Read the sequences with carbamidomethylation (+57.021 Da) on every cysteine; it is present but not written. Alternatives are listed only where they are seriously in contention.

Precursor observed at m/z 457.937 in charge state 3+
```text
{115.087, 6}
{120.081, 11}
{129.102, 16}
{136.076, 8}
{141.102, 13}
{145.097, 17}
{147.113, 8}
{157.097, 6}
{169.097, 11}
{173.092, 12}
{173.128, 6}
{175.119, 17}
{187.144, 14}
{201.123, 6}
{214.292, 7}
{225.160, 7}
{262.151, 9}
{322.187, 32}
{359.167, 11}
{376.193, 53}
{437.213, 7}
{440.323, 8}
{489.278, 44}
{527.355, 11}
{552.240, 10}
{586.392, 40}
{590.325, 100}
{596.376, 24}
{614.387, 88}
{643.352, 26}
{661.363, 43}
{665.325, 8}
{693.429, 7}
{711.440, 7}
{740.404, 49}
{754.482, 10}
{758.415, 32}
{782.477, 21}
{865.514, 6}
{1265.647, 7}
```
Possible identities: not identified

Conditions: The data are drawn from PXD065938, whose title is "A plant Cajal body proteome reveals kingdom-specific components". Source organism: Nicotiana benthamiana. Experimental condition: material: leaf; extract: streptavidin-enriched biotinylated proteins; treatment: biotin labelling; method: Q Exactive HF, top7; pooled peak list. The proteins had been digested by trypsin. Peaks come from MaxQuant's processed lists, in which most multiply charged fragments are given as 1+.